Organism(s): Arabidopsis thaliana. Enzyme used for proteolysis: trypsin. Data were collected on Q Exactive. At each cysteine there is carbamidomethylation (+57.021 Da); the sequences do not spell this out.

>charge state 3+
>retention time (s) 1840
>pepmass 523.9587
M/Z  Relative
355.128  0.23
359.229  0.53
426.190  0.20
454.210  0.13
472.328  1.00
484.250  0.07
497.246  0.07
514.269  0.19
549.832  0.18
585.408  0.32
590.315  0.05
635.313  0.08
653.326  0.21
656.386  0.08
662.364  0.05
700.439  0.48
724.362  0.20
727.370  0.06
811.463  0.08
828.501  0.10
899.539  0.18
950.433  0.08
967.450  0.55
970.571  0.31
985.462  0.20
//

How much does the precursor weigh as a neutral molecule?
That works out to 1568.854 Da: (m/z − 1.00728) × 3.

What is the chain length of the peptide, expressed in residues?
Residues: 14.

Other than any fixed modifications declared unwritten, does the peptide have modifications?
No, none.

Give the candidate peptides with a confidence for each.
EENVKAAQDILLAR (very strong, 99%)

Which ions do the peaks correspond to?
  472.33 y4
  585.41 y5
  700.44 y6
  828.50 y7
  899.54 y8
  970.57 y9
  549.83 y10 2+
  656.39 y12 2+
  985.46 b9
  811.46 y7-NH3
  355.13 b3-H2O
  653.33 b6-H2O
  724.36 b7-H2O
  967.45 b9-H2O

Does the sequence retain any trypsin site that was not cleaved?
1 left uncut: after K5.

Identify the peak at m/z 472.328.
Identity of m/z 472.328: y4 - the last 4 residues (LLAR), charge 1+.